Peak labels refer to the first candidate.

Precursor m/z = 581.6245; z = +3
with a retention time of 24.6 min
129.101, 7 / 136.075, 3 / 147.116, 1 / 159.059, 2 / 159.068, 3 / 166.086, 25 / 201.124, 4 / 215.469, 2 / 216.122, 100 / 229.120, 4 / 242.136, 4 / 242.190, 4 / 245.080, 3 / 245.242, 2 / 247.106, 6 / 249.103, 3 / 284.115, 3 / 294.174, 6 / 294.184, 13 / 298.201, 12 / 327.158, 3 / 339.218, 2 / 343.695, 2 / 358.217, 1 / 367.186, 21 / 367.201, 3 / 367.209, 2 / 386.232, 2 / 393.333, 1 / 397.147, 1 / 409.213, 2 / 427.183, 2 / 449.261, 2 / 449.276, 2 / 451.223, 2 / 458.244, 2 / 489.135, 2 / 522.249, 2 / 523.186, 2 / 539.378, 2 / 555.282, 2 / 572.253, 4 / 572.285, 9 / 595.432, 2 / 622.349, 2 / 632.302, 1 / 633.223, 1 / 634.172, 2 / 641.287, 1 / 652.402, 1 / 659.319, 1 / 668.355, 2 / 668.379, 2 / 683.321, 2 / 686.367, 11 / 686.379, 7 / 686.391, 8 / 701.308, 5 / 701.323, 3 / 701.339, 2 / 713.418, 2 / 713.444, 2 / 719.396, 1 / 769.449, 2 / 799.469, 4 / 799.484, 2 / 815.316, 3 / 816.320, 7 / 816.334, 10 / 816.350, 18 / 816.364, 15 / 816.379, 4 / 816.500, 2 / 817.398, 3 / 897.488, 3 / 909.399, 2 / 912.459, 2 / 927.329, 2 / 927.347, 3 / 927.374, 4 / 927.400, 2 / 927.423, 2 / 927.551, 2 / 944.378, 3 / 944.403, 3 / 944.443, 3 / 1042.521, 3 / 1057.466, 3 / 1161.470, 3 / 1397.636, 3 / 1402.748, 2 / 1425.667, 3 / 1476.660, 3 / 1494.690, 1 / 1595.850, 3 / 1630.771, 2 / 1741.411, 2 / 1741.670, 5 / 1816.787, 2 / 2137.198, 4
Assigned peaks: 147.12 y1 +K; 294.18 y2 +F; 409.21 y3 +D; 572.29 y4 +Y; 701.31 y5 +E; 816.33 y6 +D; 944.40 y7 +Q; 1057.47 y8 +L; 242.19 b2 +IK; 686.37 b6; 343.70 b6(2+); 799.47 b7 +L; 927.55 b8 +Q; 1042.52 b9 +D; 129.10 y1-H2O; 683.32 y5-H2O; 927.37 y7-NH3; 1397.64 y11-NH3; 668.36 b6-H2O; 659.32 b11-NH3(2+); 136.08 Y immonium
Peptide candidates:
1) IKSLEDLQDEYDFK (confidence 0.99)
PTMs: none | Monoisotopic mass: 1741.8410 Da | Share of listed intensity explained: 20% | Protein: Signal transducer and activator of transcription 1-alpha/beta (STAT1, P42224) | Protein positions: 160-173 | Observed mass: 1741.852 Da | Order taken from the database: I1-K2, S3-D6

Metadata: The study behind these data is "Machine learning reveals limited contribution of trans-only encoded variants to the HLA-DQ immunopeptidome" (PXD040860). Sampled organism(s): Homo sapiens. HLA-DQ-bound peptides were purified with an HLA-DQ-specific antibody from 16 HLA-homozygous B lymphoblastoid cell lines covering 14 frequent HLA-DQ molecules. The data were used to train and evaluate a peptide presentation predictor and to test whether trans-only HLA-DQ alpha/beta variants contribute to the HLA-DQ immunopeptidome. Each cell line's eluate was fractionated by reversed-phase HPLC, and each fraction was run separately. Experimental condition: run type: fraction series; strain: IHW09063; material: HLA-homozygous B lymphoblastoid cells; medium: RPMI with 15% fetal bovine serum and sodium pyruvate; extract: HLA-DQ-bound peptides (SPVL3 antibody affinity eluate); fraction: RP-HPLC fraction 21. A protease was not used on the sample before the peptides were measured. Analysis was carried out on TripleTOF 5600.